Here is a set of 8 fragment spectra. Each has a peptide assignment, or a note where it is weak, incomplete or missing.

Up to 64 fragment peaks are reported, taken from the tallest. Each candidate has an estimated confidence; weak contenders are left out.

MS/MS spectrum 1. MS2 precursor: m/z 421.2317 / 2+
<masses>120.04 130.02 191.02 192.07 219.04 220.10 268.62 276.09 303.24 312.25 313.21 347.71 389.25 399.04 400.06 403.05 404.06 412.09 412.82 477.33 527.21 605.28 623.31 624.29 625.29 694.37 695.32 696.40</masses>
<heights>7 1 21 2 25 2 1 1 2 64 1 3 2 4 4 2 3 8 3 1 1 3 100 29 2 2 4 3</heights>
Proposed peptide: FAPHLEK (confidence 0.95)
Species: Homo sapiens; Measured neutral mass: 840.449 Da
Fragment annotation: a2 (191.02), b2 (219.04), y2 (276.09), y5-18^2 (303.24), y5^2 (312.25), y6^2 (347.71), y3 (389.25), y5-18 (605.28), y5 (623.31), y5 isotope (624.29), y6 (694.37), b6 (695.32)

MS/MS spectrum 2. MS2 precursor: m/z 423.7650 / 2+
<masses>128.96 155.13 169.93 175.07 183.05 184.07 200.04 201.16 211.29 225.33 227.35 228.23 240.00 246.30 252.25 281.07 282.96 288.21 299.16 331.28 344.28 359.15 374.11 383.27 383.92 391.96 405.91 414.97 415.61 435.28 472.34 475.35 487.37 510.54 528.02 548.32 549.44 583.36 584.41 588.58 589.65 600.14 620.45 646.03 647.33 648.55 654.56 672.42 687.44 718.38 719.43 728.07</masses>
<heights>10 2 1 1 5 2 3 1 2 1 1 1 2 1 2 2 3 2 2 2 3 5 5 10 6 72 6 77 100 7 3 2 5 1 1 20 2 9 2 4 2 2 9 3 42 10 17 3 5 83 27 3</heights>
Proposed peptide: KAVLM(+15.99)IR (confidence 0.95)
Measured neutral mass: 845.515 Da
Fragment annotation: b2-17 (183.05), b2 (200.04), b3 (299.16), precursor-18^2 (414.97), precursor-17^2 (415.61), y3 (435.28), y4 (548.32), y4 isotope (549.44), y5 (647.33), b6-18 (654.56), b6 (672.42), y6 (718.38), y6 isotope (719.43)

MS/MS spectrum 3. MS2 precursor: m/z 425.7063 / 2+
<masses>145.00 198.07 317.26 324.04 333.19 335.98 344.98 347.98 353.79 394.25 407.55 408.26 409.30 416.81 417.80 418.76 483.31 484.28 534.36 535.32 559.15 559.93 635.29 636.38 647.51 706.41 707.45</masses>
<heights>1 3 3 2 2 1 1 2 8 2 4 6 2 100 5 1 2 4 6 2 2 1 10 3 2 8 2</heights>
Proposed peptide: GSATSNWK (confidence 0.75); else another sequence or form (confidence 0.25)
Measured neutral mass: 849.398 Da
Fragment annotation: b3-18 (198.07), b4 (317.26), y6^2 (353.79), precursor-18^2 (416.81), y4 (534.36), y4 isotope (535.32), y5 (635.29), y5 isotope (636.38), y6 (706.41), y6 isotope (707.45)

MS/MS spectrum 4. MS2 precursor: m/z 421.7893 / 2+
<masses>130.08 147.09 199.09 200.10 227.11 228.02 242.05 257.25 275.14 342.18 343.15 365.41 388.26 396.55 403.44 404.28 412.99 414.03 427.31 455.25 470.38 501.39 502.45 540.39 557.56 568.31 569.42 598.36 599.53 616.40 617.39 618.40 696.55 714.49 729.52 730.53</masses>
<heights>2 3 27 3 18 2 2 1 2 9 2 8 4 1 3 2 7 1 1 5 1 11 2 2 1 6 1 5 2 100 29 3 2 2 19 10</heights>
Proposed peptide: ILDLIKK (confidence 0.90)
Measured neutral mass: 841.564 Da
Fragment annotation: y1 (147.09), a2 (199.09), b2 (227.11), y2 (275.14), b3 (342.18), y6^2 (365.41), y3 (388.26), precursor-18^2 (412.99), b4 (455.25), y4 (501.39), y4 isotope (502.45), b5 (568.31), b5 isotope (569.42), y5-18 (598.36), y5-18 isotope (599.53), y5 (616.40), y5 isotope (617.39), b6 (696.55), y6 (729.52), y6 isotope (730.53)

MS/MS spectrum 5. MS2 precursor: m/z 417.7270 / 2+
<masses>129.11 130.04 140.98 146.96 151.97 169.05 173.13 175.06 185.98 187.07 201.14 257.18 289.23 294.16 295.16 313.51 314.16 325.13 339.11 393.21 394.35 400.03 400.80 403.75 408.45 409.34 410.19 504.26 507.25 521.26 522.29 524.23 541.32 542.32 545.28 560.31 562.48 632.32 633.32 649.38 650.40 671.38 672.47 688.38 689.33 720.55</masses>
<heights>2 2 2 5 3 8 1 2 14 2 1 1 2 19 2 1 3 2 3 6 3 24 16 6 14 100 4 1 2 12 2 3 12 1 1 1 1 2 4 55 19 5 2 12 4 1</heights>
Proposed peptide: GQQQVFK (confidence 0.80); else another sequence or form (confidence 0.20)
Measured neutral mass: 833.439 Da
Fragment annotation: y1-18 (129.11), y1 (146.96), b2-17 (169.05), b2 (185.98), y2 (294.16), b3 (314.16), y3 (393.21), y4 (521.26), y4 isotope (522.29), b5-17 (524.23), b5 (541.32), b5 isotope (542.32), y5-17 (632.32), y5 (649.38), y5 isotope (650.40), b6-17 (671.38), b6-17 isotope (672.47), b6 (688.38), b6 isotope (689.33)

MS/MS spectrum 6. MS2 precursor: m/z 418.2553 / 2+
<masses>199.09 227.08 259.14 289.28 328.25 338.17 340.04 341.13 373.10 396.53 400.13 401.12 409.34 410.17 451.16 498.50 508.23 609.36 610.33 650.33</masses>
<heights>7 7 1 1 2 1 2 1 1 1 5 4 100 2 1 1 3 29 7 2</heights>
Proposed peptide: LLTGLYR (confidence 0.75); else another sequence or form (confidence 0.25)
Measured neutral mass: 834.496 Da
Fragment annotation: a2 (199.09), b2 (227.08), b3 (328.25), y2 (338.17), precursor-18^2 (409.34), y4 (508.23), y5 (609.36), y5 isotope (610.33)

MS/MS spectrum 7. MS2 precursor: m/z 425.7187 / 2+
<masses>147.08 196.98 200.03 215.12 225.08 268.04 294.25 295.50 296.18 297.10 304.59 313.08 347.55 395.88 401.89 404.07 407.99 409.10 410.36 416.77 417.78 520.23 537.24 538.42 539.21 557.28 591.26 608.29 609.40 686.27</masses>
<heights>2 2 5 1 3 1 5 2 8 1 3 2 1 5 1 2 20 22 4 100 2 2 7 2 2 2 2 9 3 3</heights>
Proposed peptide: EIAQDFK (confidence 0.95)
Measured neutral mass: 849.423 Da
Fragment annotation: y1 (147.08), a2 (215.12), b2-18 (225.08), y2 (294.25), b3-18 (296.18), y5^2 (304.59), y3 (409.10), precursor-18^2 (416.77), y4-17 (520.23), y4 (537.24), y4 isotope (538.42), b5-18 (539.21), b5 (557.28), y5-17 (591.26), y5 (608.29), y5 isotope (609.40), b6-18 (686.27)

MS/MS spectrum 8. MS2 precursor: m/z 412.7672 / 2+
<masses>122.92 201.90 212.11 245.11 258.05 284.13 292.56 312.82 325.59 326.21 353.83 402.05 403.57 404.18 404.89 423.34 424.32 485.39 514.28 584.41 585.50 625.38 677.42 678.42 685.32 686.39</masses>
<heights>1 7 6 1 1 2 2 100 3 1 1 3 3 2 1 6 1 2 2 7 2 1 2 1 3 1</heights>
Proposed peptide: no peptide assigned
Measured neutral mass: 823.520 Da

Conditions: Material from Homo sapiens was analysed. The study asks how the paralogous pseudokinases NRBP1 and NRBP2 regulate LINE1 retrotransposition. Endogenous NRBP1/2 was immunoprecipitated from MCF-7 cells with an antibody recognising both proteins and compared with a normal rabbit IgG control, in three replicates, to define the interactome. Recorded for this sample: strain: MCF-7; material: cells; extract: immunoprecipitate, in-gel trypsin digest. Cleaved with trypsin. Fragment masses are of low resolution, good to about 0.5 m/z.